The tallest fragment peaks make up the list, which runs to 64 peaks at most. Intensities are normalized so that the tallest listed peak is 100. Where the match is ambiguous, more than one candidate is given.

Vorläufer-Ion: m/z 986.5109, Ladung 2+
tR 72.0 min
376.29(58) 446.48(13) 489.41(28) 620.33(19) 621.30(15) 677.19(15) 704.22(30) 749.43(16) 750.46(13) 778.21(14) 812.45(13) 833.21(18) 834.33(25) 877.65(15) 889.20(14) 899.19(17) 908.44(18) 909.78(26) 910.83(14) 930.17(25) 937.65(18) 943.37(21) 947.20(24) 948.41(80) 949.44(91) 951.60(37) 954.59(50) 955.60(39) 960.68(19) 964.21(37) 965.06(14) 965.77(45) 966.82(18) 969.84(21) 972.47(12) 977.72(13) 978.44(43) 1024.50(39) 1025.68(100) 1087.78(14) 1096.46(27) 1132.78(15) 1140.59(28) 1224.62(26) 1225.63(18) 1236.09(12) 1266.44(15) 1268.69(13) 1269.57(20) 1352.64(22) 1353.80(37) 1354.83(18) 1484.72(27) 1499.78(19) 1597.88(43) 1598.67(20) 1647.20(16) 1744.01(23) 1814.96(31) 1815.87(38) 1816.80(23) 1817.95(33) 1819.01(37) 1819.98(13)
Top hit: [TMT6plex]-PFTEEDFQEMIK[TMT6plex]
Estimated probability: 99%
Other contenders: none close
Theoretical neutral mass: 1971.0065 Da; Error: +0.4 ppm; Organism: Homo sapiens; Neutral mass: 1971.007 Da; Order not shown by the fragments: P1-E4
Ion assignments: 376.29: y1, 489.41: y2, 620.33: y3, 704.22: b4, 749.43: y4, 833.21: b5, 877.65: y5, 948.41: b6, 977.72: precursor-H2O++, 978.44: precursor-NH3++, 1024.50: y6, 1268.69: y8, 1352.64: b9

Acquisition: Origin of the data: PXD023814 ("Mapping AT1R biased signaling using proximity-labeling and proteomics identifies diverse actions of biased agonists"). Organism(s): Homo sapiens. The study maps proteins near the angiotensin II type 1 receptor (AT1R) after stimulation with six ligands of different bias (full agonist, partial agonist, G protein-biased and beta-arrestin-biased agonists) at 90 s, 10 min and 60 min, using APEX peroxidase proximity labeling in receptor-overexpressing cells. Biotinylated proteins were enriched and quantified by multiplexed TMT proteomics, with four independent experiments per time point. Doxycycline-induced AT1R-APEX cells, biotin-phenol/H2O2 labeling, TCA precipitation, streptavidin enrichment, LysC/trypsin on-bead digestion, SL-TMT labeling and pooling, Sep-Pak C18; Orbitrap Fusion / Fusion Lumos LC-MS/MS. Conditions of this sample: material: cells (streptavidin-enriched proximity-labeled proteins); genotype: doxycycline-inducible AT1R-APEX overexpression; extract: biotin-streptavidin enrichment; method: TMT multiplexed labeling, Orbitrap. Digest: trypsin. The experiment used CID for fragmentation. Fragment m/z values are accurate only to about 0.5.